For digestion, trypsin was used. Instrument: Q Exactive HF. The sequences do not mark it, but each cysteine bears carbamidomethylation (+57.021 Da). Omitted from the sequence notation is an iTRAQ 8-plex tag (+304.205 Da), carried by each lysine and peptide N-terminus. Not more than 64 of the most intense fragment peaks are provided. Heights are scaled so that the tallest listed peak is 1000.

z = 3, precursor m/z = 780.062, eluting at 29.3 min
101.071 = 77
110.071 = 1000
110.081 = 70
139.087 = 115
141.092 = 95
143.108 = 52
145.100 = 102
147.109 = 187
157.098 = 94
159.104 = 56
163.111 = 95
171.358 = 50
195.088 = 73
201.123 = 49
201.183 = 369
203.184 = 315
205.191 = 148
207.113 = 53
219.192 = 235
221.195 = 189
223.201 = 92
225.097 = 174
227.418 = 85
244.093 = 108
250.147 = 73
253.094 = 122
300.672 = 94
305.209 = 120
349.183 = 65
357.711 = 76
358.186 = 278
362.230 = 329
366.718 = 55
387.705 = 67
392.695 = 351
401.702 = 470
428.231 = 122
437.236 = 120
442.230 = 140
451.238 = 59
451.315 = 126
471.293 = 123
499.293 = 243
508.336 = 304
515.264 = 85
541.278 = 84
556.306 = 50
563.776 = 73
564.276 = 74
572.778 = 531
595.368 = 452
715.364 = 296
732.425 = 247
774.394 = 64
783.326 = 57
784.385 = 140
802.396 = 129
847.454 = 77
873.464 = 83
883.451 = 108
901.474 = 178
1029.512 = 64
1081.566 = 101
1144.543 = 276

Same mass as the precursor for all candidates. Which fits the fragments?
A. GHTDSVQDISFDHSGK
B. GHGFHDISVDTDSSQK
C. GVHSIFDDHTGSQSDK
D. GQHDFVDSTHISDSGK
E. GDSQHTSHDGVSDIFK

Candidate A. Matches among the b and y ions: 22 for A, 5 for B, 2 for C, 4 for D and 2 for E.

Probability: 99%
Peak labels: 101.071 [immonium Q]; 110.071 [immonium H]; 201.123 [internal IS]; 225.097 [internal HS]; 244.093 [internal QD]; 250.147 [b2²⁺]; 253.094 [internal DH]; 300.672 [b3²⁺]; 305.209 [whole tag]; 349.183 [b4-H2O²⁺]; 357.711 [y4-H2O²⁺]; 358.186 [b4²⁺]; 362.230 [b1]; 366.718 [y4²⁺]; 392.695 [b5-H2O²⁺]; 401.702 [b5²⁺]; 442.230 [b6-H2O²⁺]; 451.238 [b6²⁺]; 451.315 [y1]; 471.293 [a2]; 499.293 [b2]; 508.336 [y2]; 515.264 [b7²⁺]; 541.278 [y7²⁺]; 563.776 [b8-H2O²⁺]; 564.276 [b8-H2O²⁺ isotope]; 572.778 [b8²⁺]; 595.368 [y3]; 715.364 [b4]; 732.425 [y4]; 774.394 [precursor-NH3³⁺]; 784.385 [b5-H2O]; 802.396 [b5]; 847.454 [y5]; 873.464 [a6]; 883.451 [b6-H2O]; 901.474 [b6]; 1029.512 [b7]; 1081.566 [y7]; 1144.543 [b8]